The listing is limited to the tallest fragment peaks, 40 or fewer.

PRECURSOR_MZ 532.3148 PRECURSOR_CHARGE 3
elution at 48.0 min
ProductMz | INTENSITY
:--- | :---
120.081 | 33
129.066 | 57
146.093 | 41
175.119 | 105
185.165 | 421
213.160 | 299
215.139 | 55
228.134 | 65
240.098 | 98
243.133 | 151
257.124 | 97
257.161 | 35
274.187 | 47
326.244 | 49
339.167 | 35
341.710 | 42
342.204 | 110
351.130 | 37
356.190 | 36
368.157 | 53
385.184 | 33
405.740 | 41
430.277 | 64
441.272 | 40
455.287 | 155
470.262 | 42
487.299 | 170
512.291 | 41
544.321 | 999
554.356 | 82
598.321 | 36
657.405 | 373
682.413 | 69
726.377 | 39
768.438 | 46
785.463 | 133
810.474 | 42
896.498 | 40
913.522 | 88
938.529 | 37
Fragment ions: 175.119 -> y1, 274.187 -> y2, 430.277 -> y4, 487.299 -> y5, 544.321 -> y6, 657.405 -> y7, 785.463 -> y8, 913.522 -> y9, 213.160 -> b2, 326.244 -> b3, 455.287 -> b4, 554.356 -> b5, 682.413 -> b6, 810.474 -> b7, 938.529 -> b8, 257.161 -> y2-NH3, 768.438 -> y8-NH3, 896.498 -> y9-NH3, 185.165 -> a2, 215.139 -> internal LE-CO, 228.134 -> internal VQ, 243.133 -> internal LE, 257.124 -> internal QQ, 342.204 -> internal VLE, 356.190 -> internal VQQ, 385.184 -> internal QQQ, 441.272 -> internal VLEV, 470.262 -> internal LEVQ
Peptide candidates: {"LVLEVQQQLGGGVVR": "high"}
Elemental formula: C70H123N21O21; Calculated mass: 1593.9202 Da; Precursor error: +1.5 ppm; Explained intensity: 88%; Bonds covered: 12 of 14; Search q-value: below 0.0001; Protein: ATP synthase subunit beta (atpD, Q7NA94); Protein positions: 39-53; Order not shown by the fragments: L1-V2, G12-V13

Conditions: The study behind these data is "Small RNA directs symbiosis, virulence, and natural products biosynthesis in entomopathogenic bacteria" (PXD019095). Taxonomy: Photorhabdus laumondii. The digesting enzyme was trypsin. The instrument was Q Exactive.